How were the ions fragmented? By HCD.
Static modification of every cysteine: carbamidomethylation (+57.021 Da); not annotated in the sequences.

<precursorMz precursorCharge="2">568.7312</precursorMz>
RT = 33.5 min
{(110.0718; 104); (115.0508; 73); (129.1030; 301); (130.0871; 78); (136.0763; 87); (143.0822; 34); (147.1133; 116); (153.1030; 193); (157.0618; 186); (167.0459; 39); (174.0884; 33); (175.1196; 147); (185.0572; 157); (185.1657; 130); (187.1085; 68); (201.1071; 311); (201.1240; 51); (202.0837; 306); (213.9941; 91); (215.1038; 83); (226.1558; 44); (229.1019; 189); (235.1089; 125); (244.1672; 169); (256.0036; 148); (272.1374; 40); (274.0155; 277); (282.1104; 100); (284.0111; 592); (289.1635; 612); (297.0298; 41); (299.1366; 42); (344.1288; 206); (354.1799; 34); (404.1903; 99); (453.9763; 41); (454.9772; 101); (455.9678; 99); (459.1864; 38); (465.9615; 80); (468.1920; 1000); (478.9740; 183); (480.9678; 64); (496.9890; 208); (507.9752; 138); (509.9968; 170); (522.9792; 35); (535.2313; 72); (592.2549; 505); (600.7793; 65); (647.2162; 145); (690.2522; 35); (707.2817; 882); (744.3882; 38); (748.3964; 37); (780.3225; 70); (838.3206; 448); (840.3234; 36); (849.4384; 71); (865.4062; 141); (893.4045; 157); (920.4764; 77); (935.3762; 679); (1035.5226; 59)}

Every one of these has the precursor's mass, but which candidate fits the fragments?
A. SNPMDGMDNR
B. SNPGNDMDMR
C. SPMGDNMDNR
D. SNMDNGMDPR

Candidate A: SNPMDGMDNR. b and y ions matched: 11 for A, 6 for B, 4 for C and 4 for D.

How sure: very strong
Peak identities:
ion	m/z
y1	175.1196
y2	289.1635
y3	404.1903
y4	535.2313
y5	592.2549
y6	707.2817
y7	838.3206
y8	935.3762
y8²⁺	468.1920
b2	202.0837
b3	299.1366
y2-NH3	272.1374
y6-NH3	690.2522
y8-H2O²⁺	459.1864
b2-NH3	185.0572
b3-NH3	282.1104
a2	174.0884
int. PM-CO	201.1071
int. PM	229.1019
int. PMD	344.1288
int. PMDGMD	647.2162